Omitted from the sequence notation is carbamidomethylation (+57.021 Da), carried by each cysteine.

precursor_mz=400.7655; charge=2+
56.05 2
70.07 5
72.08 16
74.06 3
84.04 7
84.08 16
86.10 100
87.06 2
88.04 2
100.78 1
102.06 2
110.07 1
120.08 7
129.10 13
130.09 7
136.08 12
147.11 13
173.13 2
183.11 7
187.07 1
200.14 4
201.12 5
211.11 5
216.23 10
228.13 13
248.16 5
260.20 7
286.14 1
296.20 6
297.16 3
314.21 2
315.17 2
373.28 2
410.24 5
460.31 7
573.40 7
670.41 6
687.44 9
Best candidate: LNLSLIK (0.75); INISIIK (0.25)
I/L variants: identical fragment masses.
Neutral mass: 799.516 Da
Interpreted peaks for the leading candidate: {"Imm-K-NH3": 84.08, "Imm-L/I": 86.10, "Imm-N": 87.06, "y(1)-H2O": 129.10, "y(1)-NH3": 130.09, "y(1)": 147.11, "LS-CO internal": 173.13, "LS-H2O internal": 183.11, "a(2)": 200.14, "LS internal": 201.12, "b(2)-NH3": 211.11, "b(2)": 228.13, "y(2)": 260.20, "LSL-H2O internal": 296.20, "NLS-H2O internal": 297.16, "LSL internal": 314.21, "NLS internal": 315.17, "y(3)": 373.28, "b(4)-H2O": 410.24, "y(4)": 460.31, "y(5)": 573.40, "y(6)-NH3": 670.41, "y(6)": 687.44}

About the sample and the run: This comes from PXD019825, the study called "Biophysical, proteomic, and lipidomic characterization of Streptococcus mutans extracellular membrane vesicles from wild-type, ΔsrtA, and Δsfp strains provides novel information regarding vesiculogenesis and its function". Organism(s): Streptococcus mutans serotype C. The protein sample was treated with trypsin for digestion. The experiment used Q Exactive HF as its mass spectrometer.